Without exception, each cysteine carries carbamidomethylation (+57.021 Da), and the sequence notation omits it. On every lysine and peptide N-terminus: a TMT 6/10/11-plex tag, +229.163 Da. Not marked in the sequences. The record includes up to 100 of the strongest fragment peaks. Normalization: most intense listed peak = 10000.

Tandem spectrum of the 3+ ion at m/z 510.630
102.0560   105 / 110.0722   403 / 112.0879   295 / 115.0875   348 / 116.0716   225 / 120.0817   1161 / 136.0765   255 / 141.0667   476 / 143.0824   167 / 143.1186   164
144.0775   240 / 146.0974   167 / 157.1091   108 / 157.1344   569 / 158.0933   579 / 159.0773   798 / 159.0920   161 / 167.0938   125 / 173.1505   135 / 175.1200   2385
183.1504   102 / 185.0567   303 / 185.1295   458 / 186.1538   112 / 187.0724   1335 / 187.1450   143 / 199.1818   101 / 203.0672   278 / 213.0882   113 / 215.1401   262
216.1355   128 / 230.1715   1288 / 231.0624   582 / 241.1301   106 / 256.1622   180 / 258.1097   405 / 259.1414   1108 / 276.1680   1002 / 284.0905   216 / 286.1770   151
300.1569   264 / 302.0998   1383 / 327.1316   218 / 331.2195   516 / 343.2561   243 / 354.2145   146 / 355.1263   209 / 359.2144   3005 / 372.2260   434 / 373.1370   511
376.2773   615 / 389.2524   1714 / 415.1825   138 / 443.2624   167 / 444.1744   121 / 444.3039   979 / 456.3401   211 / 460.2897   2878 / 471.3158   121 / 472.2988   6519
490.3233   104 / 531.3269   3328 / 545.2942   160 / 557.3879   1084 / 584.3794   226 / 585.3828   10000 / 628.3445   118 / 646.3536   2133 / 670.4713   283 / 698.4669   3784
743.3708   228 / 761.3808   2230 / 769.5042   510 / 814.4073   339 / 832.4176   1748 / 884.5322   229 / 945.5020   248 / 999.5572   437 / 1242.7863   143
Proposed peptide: ELLLADDAALTR
Certainty: 99%
Mods: only the fixed ones | Calculated mass: 1528.8664 Da | Backbone bonds with an ion: 11 of 11 | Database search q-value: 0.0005 | Source protein: Dual-action ribosomal maturation protein DarP (darP, Q0K886) | Taxon: Cupriavidus necator | Order taken from the database: none
Annotation:
- 175.1200: y1
- 276.1680: y2
- 389.2524: y3
- 460.2897: y4
- 531.3269: y5
- 646.3536: y6
- 761.3808: y7
- 832.4176: y8
- 945.5020: y9
- 359.2144: b1
- 472.2988: b2
- 585.3828: b3
- 698.4669: b4
- 769.5042: b5
- 884.5322: b6
- 999.5572: b7
- 157.1091: y1-H2O
- 158.0933: y1-NH3
- 259.1414: y2-NH3
- 372.2260: y3-NH3
- 443.2624: y4-NH3
- 628.3445: y6-H2O
- 743.3708: y7-H2O
- 814.4073: y8-H2O
- 331.2195: a1
- 444.3039: a2
- 557.3879: a3
- 670.4713: a4
- 115.0875: int(AA-CO)
- 143.0824: int(AA)
- 157.1344: int(LA-CO)
- 159.0773: int(AD-CO)
- 185.1295: int(LA)
- 187.0724: int(AD)
- 187.1450: int(LT-CO)
- 203.0672: int(DD-CO)
- 215.1401: int(LT)
- 231.0624: int(DD)
- 258.1097: int(DAA)
- 286.1770: int(ALT)
- 300.1569: int(LAD)
- 302.0998: int(ADD)
- 373.1370: int(ADDA)
- 415.1825: int(LADD)
- 102.0560: immonium E
- 112.0879: immonium R-NH3
- 230.1715: cleaved tag

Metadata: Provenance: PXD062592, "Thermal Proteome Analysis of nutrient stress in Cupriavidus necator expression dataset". Source species: Cupriavidus necator H16. Conditions of this sample: strain: H16; material: cells. Peptides were produced with trypsin as the protease. Instrument of acquisition: Q Exactive. These are deconvoluted peaks, so an ion of higher charge, the precursor included, can appear at its 1+ m/z.